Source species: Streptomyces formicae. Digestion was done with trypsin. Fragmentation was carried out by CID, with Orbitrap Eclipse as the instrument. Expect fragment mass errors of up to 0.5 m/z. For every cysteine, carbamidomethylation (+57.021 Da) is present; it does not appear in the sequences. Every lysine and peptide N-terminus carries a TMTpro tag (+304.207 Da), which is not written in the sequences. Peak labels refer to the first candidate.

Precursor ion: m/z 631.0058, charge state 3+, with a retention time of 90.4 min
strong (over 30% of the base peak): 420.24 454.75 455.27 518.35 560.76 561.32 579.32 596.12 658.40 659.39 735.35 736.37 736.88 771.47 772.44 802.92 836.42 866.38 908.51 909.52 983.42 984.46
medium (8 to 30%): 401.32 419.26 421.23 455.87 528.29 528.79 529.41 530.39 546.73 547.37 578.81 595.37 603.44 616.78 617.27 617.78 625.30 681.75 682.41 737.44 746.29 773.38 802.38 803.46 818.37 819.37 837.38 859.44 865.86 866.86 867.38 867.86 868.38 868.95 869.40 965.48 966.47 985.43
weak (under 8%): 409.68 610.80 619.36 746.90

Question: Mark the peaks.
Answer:
mz,ion
401.32,y3 +LLR
529.41,y4 +Q
658.40,y5 +E
771.47,y6 +I
908.51,y7 +H
454.75,y7^2
528.29,y8^2 +F
579.32,y9^2 +T
736.37,y11^2 +WE
420.24,b1 +D
735.35,b3 +WE
836.42,b4 +T
983.42,b5 +F
560.76,b6^2 +H
617.78,b7^2 +I
681.75,b8^2 +E
802.38,b10^2 +QL
859.44,b11^2 +L
818.37,b4-H2O
965.48,b5-H2O
625.30,precursor-H2O^3
421.23,b1+i
530.39,y4+i
659.39,y5+i
772.44,y6+i
819.37,b4-H2O+i
837.38,b4+i
984.46,b5+i

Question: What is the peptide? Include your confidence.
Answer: DWETFHIEQLLR
Reliability: firm, 99%

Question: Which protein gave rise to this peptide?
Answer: Acyl-CoA:diacylglycerol acyltransferase (KY5_0218c, A0A291Q153), residues 145 to 156.

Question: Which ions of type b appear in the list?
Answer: b1, b3, b4, b5, b6, b7, b8, b10 and b11.